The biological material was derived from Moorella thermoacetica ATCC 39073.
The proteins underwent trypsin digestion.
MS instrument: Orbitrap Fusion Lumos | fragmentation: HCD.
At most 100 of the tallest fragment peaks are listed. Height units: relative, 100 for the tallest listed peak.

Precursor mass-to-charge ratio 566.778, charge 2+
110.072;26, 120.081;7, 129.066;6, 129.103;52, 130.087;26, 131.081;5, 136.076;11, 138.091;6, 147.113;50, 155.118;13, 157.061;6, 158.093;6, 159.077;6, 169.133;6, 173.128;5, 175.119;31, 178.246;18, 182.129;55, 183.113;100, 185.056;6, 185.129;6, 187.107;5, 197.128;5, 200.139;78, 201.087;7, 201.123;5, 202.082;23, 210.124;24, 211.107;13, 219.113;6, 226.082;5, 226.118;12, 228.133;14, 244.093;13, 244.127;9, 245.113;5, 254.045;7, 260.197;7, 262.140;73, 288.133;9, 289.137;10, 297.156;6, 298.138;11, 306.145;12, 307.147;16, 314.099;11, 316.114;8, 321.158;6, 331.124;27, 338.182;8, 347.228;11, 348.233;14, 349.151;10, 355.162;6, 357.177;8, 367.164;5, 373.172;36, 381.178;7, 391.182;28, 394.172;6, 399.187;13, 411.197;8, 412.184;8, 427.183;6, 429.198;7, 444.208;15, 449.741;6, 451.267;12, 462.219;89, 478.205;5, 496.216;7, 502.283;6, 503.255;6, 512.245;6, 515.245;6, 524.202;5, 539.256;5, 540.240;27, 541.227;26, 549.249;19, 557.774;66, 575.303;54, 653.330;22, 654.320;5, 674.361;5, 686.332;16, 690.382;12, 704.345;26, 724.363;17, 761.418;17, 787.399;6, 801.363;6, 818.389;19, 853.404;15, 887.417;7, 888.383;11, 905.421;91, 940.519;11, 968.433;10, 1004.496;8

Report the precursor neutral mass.
The calculation (m/z − 1.00728) × 2 returns 1131.541 Da.

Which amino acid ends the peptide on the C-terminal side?
K = lysine.

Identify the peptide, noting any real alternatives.
QVSNELAEDK
Assignment confidence: 0.99
Runners-up: none

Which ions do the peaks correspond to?
129.103,y1-H2O
130.087,y1-NH3
147.113,y1
185.129,internal LA
187.107,internal VS
200.139,a2
201.087,internal AE
202.082,internal SN
210.124,b2-H2O
211.107,b2-NH3
226.082,internal NE-H2O
228.133,b2
244.093,internal NE
244.127,y2-H2O
245.113,y2-NH3
262.140,y2
297.156,b3-H2O
298.138,b3-NH3
316.114,internal AED
331.124,internal SNE
357.177,internal NEL
373.172,y3-H2O
391.182,y3
411.197,b4-H2O
412.184,b4-NH3
429.198,internal LAED
444.208,y4-H2O
462.219,y4
540.240,b5-H2O
541.227,b5-NH3
557.774,precursor-H2O²⁺
575.303,y5
653.330,b6-H2O
686.332,y6-H2O
704.345,y6
724.363,b7-H2O
801.363,y7-NH3
818.389,y7
853.404,b8-H2O
887.417,y8-H2O
905.421,y8
968.433,b9-H2O
1004.496,y9

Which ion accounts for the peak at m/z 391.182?
m/z 391.182 represents y3, namely the last 3 residues (EDK), charge 1+.

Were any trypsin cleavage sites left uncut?
Missed cleavages: none.

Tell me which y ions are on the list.
y1, y2, y3, y4, y5, y6, y7, y8 and y9.